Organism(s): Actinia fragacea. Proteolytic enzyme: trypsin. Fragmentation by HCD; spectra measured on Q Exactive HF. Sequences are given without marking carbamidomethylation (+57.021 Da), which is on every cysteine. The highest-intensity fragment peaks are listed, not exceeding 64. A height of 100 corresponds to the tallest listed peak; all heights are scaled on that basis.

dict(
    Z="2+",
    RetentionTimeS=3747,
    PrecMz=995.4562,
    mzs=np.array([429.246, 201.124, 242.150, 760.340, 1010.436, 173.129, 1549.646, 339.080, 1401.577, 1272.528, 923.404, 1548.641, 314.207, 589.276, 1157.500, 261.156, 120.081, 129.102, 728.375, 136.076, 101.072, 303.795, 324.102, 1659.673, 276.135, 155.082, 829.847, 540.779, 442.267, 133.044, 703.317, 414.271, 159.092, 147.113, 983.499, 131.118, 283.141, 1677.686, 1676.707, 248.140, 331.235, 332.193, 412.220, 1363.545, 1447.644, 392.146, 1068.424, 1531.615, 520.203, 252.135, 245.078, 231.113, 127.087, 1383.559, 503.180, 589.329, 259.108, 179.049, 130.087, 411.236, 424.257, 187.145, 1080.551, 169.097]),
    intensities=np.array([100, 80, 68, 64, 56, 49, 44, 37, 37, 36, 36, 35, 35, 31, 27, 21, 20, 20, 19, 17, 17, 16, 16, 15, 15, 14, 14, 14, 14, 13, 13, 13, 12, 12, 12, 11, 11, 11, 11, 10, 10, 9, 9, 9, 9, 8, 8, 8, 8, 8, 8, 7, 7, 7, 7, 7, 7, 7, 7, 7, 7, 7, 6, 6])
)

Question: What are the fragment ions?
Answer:
* 147.113 = y1
* 261.156 = y2
* 332.193 = y3
* 429.246 = y4
* 589.276 = y5
* 703.317 = y6
* 760.340 = y7
* 923.404 = y8
* 1010.436 = y9
* 1157.500 = y10
* 1272.528 = y11
* 1401.577 = y12
* 1548.641 = y13
* 1676.707 = y14
* 201.124 = b2
* 314.207 = b3
* 442.267 = b4
* 589.329 = b5
* 129.102 = y1-H2O
* 130.087 = y1-NH3
* 411.236 = y4-H2O
* 412.220 = y4-NH3
* 1383.559 = y12-H2O
* 1531.615 = y13-NH3
* 1659.673 = y14-NH3
* 829.847 = y14-H2O 2+
* 424.257 = b4-H2O
* 173.129 = a2
* 414.271 = a4
* 169.097 = int(PA)
* 242.150 = int(IQ)
* 245.078 = int(EN[+0.9840])
* 248.140 = int(QF-CO)
* 276.135 = int(QF)
* 283.141 = int(PAN)
* 392.146 = int(FEN[+0.9840])
* 520.203 = int(QFEN[+0.9840])
* 101.072 = Imm-Q
* 120.081 = Imm-F
* 133.044 = Imm-C(cam)
* 136.076 = Imm-Y
* 1549.646 = y13 M+1

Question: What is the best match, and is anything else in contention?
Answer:
  SLIQFEN[+0.9840]FSYGNCPANK, near certain, 99%